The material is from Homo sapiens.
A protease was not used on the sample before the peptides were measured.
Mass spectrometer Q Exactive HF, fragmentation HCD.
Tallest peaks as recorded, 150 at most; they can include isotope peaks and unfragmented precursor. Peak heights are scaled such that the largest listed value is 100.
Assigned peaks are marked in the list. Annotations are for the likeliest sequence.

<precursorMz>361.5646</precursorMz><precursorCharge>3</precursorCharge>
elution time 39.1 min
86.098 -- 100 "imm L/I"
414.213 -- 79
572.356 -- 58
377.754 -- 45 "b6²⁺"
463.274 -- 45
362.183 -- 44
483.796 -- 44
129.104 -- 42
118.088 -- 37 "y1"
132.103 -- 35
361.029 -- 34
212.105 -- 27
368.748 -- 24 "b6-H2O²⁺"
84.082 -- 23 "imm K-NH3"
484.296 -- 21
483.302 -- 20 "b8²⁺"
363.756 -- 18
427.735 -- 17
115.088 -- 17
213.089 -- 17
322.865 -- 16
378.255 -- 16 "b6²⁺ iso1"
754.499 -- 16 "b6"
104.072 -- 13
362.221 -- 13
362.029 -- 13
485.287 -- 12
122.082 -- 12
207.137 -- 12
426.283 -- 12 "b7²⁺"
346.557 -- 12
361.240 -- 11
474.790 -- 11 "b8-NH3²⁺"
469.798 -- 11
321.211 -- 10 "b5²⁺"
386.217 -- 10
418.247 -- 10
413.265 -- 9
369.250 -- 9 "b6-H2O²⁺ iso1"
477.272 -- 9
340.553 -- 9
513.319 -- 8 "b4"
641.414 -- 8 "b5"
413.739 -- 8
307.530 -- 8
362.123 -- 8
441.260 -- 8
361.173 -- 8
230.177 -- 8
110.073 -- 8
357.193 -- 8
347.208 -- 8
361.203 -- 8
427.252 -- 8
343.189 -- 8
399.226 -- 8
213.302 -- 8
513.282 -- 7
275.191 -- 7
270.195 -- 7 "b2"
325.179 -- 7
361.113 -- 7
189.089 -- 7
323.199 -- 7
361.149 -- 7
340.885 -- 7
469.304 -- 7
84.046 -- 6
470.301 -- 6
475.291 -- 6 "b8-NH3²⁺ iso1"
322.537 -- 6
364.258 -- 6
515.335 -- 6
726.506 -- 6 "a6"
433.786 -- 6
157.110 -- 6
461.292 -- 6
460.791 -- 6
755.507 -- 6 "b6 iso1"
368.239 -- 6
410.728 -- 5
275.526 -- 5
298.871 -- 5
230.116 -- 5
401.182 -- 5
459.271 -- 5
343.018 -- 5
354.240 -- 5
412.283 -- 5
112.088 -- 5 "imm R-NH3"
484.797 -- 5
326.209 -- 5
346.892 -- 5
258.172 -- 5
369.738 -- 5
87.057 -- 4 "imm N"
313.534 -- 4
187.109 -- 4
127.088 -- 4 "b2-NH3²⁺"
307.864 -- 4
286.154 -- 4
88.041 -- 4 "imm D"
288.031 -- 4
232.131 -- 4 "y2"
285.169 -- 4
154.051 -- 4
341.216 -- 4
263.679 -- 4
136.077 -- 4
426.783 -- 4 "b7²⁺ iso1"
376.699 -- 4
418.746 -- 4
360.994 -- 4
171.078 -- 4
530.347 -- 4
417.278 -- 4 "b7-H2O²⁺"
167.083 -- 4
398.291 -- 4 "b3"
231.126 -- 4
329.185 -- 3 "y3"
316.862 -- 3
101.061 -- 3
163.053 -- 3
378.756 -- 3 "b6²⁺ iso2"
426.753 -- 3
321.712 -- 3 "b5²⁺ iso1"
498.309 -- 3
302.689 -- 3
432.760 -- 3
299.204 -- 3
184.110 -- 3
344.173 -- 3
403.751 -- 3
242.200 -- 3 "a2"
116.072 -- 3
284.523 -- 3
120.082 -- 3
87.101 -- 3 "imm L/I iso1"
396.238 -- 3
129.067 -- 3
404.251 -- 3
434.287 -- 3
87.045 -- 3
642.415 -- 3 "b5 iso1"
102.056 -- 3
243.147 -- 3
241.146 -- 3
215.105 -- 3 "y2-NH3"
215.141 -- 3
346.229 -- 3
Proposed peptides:
1. RLKDKIPNV, 0.99
PTMs: none; Formula: C48H87N15O13; Calculated mass: 1081.6608 Da; Precursor mass error: +10.3 ppm; Share of listed intensity explained: 27%; Bonds covered: 7 of 8; From protein: Condensin complex subunit 3 (NCAPG, Q9BPX3); Taxon: Homo sapiens; Observed mass: 1081.672 Da